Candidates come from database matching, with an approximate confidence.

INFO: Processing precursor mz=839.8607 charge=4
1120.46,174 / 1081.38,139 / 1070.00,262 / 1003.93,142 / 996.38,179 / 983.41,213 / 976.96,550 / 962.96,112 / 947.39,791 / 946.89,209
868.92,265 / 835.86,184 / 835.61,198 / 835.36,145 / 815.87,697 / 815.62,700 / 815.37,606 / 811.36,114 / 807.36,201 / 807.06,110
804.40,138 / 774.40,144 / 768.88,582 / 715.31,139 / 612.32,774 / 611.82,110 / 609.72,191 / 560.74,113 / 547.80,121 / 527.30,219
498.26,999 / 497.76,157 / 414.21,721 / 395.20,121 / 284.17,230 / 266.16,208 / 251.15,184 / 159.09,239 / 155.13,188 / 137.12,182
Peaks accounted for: no assignments
Match: no reliable match

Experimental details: The analysed material came from Homo sapiens. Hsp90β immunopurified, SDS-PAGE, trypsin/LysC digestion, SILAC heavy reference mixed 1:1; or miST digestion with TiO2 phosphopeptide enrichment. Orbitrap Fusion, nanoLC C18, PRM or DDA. Spectra from Orbitrap Fusion.